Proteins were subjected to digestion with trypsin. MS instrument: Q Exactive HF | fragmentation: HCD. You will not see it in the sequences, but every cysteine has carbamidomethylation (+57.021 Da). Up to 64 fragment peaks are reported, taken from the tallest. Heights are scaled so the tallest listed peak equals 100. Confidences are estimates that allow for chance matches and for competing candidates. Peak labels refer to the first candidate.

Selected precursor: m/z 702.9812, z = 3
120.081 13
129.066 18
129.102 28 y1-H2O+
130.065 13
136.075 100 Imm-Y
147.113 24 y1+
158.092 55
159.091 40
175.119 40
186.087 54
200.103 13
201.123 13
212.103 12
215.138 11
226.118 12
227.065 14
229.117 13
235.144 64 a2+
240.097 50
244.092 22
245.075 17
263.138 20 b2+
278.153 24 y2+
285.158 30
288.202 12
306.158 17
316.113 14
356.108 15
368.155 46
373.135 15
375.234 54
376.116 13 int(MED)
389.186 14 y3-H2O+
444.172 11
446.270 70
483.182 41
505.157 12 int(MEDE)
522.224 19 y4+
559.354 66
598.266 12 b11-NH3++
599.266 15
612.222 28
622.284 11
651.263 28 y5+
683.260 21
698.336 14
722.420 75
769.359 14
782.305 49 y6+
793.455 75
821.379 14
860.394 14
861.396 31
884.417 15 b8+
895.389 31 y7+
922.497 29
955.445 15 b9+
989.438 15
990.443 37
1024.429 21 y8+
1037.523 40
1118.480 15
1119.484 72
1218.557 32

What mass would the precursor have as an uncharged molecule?
A neutral mass of 2105.922 Da follows from (m/z − 1.00728) × 3.

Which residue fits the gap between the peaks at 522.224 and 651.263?
The peaks are 129.039 apart, matching glutamate (E) with residue mass 129.043.

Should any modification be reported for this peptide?
No modification to report.

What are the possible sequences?
YVGKDYSAAQELMEDEMK
Conf.: high, 99%

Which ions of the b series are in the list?
b2, b8 and b9.

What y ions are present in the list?
y1, y2, y4, y5, y6, y7 and y8.

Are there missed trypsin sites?
1 left uncut: after K4.

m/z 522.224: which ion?
The peak at m/z 522.224 is the ion y4+, which here means the last 4 residues (DEMK), charge 1+.